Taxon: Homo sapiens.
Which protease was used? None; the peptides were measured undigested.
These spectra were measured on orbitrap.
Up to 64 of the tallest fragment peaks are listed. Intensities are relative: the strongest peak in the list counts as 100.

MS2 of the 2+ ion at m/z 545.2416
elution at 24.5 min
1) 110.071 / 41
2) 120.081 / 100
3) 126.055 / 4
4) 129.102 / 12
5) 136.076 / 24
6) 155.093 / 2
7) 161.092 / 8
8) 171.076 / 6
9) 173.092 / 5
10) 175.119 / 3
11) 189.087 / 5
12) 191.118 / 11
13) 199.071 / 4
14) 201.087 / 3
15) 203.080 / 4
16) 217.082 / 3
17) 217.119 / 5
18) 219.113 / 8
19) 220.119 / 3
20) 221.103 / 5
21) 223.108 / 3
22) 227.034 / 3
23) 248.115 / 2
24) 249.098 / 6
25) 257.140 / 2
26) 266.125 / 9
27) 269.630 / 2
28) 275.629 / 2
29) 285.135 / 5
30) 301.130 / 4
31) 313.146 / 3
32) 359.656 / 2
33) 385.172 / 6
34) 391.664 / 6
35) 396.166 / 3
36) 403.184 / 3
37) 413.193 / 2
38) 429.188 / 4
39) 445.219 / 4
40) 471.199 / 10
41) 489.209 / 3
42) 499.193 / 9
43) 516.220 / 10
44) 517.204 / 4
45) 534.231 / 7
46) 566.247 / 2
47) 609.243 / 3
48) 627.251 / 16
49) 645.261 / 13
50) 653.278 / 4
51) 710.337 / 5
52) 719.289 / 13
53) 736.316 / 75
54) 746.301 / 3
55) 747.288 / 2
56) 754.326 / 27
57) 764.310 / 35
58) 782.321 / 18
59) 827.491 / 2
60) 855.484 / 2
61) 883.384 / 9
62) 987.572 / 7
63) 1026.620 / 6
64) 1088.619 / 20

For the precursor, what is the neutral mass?
M = (m/z − 1.00728) × 2 = 1088.469 Da.

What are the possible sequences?
ESYHQHFAA
ID confidence: very strong, 99%

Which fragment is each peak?
* 110.071 = imm. H
* 120.081 = imm. F
* 136.076 = imm. Y
* 161.092 = y2
* 189.087 = a2
* 191.118 = internal-FA-CO
* 199.071 = b2-H2O
* 217.082 = b2
* 219.113 = internal-FA
* 257.140 = internal-HF-CO
* 266.125 = internal-HQ
* 285.135 = internal-HF
* 301.130 = internal-YH
* 391.664 = b6^2+
* 403.184 = internal-HQH
* 413.193 = internal-QHF
* 429.188 = internal-YHQ
* 445.219 = y4
* 489.209 = a4
* 499.193 = b4-H2O
* 516.220 = internal-SYHQ
* 517.204 = b4
* 566.247 = internal-YHQH
* 627.251 = b5-H2O
* 645.261 = b5
* 710.337 = y6
* 754.326 = a6
* 764.310 = b6-H2O
* 782.321 = b6